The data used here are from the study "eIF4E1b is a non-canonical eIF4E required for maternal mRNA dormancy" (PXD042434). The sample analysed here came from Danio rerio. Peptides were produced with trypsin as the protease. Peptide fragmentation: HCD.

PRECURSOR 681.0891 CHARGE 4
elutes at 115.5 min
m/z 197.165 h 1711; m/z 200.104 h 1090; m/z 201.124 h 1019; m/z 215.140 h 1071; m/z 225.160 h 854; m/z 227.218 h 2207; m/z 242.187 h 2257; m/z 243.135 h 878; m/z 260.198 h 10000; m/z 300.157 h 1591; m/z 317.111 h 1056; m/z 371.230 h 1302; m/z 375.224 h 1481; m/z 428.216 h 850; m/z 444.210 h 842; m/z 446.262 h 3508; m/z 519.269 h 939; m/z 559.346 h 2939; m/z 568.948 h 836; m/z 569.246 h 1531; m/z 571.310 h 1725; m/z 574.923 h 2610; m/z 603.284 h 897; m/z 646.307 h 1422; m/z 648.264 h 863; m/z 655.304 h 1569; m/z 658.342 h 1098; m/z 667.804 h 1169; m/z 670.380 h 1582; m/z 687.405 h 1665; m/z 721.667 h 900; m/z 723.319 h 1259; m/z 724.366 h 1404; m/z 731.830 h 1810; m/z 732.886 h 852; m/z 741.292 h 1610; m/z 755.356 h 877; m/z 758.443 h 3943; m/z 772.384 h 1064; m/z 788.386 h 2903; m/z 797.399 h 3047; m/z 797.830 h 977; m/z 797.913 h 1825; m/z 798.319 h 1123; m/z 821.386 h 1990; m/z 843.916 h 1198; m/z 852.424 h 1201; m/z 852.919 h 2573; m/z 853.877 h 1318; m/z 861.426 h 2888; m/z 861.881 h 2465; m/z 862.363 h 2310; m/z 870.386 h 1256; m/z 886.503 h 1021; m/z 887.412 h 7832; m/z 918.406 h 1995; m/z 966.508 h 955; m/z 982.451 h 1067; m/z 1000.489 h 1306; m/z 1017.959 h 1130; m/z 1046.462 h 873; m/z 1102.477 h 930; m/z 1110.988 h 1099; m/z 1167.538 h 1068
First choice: KLEAESNDLQEQIADLQAQIADLK with a calcium ion in place of two protons (+37.947 Da); the site is not settled, 90%
Species: Danio rerio; Neutral mass: 2720.327 Da
Identified fragments:
internal QA 200.104
internal LE-CO 215.140
b2-NH3 225.160
b2 242.187
internal LE 243.135
y2 260.198
internal IAD 300.157
internal SND 317.111
b3 371.230
y3 375.224
internal QIAD 428.216
b8++ 444.210
y4 446.262
y5 559.346
b5 571.310
b6 658.342
y6-NH3 670.380
y6 687.405
y13-NH3++ 724.366
b7-NH3 755.356
y7 758.443
b7 772.384
y14-H2O++ 788.386
y14++ 797.399
y15-H2O++ 852.424
y15-NH3++ 852.919
y15++ 861.426
b15++ 861.881
b8-NH3 870.386
y8 886.503
b8 887.412
b17++ 982.451
b9 1000.489
y21-NH3++ 1167.538